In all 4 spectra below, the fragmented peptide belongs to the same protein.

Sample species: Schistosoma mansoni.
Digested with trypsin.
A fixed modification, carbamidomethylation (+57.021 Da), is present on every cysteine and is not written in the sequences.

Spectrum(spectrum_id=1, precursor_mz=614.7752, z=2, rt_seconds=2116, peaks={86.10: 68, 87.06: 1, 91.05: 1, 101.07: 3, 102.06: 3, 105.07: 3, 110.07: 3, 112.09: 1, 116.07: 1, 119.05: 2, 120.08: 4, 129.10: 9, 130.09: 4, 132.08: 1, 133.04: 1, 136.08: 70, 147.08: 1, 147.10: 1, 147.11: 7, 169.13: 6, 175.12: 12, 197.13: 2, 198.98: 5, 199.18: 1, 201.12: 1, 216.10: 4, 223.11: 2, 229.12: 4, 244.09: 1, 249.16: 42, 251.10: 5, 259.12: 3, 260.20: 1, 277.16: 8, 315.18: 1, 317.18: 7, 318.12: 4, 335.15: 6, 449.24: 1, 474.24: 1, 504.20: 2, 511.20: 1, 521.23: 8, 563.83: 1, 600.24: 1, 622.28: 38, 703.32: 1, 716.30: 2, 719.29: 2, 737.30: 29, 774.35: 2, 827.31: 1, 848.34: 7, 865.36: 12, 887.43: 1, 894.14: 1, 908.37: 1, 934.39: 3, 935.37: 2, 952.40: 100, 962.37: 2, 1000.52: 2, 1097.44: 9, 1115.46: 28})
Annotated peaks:
* 86.10 = immonium L/I
* 101.07 = immonium Q
* 112.09 = immonium R-NH3
* 133.04 = immonium C(cam)
* 136.08 = immonium Y
* 175.12 = y1
* 216.10 = internal SQ
* 223.11 = internal YS-CO
* 244.09 = internal QD
* 249.16 = a2
* 251.10 = internal YS
* 277.16 = b2
* 318.12 = y2-NH3
* 335.15 = y2
* 504.20 = y3-NH3
* 521.23 = y3
* 622.28 = y4
* 719.29 = y5-H2O
* 737.30 = y5
* 848.34 = y6-NH3
* 865.36 = y6
* 934.39 = y7-H2O
* 935.37 = y7-NH3
* 952.40 = y7
* 1097.44 = y8-H2O
* 1115.46 = y8
Hits:
* IYSQDTWCR: 99%

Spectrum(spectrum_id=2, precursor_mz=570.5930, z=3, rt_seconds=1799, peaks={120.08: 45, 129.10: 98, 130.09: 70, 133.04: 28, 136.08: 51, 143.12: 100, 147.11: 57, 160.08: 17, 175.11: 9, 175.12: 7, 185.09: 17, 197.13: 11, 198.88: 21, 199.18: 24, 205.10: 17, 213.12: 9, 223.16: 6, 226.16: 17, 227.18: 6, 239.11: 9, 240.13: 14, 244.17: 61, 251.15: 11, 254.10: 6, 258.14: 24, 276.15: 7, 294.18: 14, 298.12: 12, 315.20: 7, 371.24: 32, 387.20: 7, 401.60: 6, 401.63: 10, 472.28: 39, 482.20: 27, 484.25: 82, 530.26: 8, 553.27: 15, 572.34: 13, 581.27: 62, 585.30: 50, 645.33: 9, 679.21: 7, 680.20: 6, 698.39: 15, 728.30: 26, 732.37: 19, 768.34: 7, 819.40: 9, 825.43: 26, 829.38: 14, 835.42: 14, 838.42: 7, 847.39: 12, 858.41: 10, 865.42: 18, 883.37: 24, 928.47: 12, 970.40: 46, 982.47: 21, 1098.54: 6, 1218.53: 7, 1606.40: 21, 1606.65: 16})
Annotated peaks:
* 129.10 = y1-H2O
* 130.09 = y1-NH3
* 133.04 = immonium C(cam)
* 136.08 = immonium Y
* 147.11 = y1
* 226.16 = y2-H2O
* 239.11 = b2
* 240.13 = internal GSL-H2O
* 244.17 = y2
* 258.14 = internal GSL
* 315.20 = y3
* 482.20 = b4
* 553.27 = a5
* 572.34 = y6
* 581.27 = b5
* 728.30 = b6
* 732.37 = y7
* 819.40 = y8
* 982.47 = y9
Hits:
* HTDQVM(ox)YSCGSLAPK: 99%

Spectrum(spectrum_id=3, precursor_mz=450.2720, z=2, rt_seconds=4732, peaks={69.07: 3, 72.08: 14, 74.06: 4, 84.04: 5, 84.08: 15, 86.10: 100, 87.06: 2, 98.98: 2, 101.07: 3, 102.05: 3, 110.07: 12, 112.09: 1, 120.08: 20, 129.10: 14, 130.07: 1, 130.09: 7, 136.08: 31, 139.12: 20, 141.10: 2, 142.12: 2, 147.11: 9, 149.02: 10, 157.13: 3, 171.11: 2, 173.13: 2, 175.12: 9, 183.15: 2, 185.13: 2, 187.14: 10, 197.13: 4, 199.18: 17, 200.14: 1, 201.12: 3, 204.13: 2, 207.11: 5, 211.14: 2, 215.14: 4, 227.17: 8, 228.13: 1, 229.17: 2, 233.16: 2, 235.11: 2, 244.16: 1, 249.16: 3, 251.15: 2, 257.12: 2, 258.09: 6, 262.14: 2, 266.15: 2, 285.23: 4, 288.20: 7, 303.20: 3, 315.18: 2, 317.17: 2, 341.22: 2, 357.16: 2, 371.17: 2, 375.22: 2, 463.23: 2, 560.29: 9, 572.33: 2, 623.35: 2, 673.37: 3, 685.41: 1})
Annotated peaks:
* 72.08 = immonium V
* 84.08 = immonium K-NH3
* 86.10 = immonium L/I
* 129.10 = y1-H2O
* 130.09 = y1-NH3
* 147.11 = y1
* 183.15 = internal LP-CO
* 199.18 = a2
* 204.13 = y2
* 211.14 = internal LP
* 227.17 = b2
* 258.09 = internal PC
* 303.20 = y3
* 357.16 = internal PCV
* 371.17 = internal LPC
* 463.23 = y4
* 560.29 = y5
* 673.37 = y6
Hits:
* LLLPCVGK: 99%

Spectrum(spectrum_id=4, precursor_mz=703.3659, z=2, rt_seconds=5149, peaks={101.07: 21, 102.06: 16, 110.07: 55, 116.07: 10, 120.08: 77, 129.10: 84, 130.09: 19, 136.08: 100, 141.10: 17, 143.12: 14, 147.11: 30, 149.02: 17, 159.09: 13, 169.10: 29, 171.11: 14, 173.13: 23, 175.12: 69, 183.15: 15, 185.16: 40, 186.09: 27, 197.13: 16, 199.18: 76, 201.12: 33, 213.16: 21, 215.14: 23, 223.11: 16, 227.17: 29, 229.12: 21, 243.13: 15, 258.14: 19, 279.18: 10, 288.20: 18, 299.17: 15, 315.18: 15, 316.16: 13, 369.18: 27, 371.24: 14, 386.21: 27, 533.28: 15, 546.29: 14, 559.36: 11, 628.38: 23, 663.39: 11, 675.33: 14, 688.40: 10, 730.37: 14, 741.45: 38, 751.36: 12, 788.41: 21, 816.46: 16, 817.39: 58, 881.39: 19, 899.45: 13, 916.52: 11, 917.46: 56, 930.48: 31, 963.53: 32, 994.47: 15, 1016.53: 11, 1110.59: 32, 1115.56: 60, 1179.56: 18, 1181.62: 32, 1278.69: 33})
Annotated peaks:
* 101.07 = immonium Q
* 120.08 = immonium F
* 175.12 = y1
* 199.18 = a2
* 227.17 = b2
* 299.17 = internal IGQ
* 386.21 = y3
* 533.28 = y4
* 730.37 = y6-CH4SO
* 817.39 = y7-CH4SO
* 881.39 = y7
* 930.48 = y8-CH4SO
* 994.47 = y8
* 1115.56 = y10-CH4SO
* 1179.56 = y10
Hits:
* LIGQISNM(ox)FPNR: 99%

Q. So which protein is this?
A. HEAT repeat protein (G4LVD2).

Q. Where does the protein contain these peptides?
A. IYSQDTWCR (326-334), LLLPCVGK (385-392), HTDQVMYSCGSLAPK (524-538), LIGQISNMFPNR (569-580).

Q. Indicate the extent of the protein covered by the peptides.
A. 44 of the 689 residues, or 6%.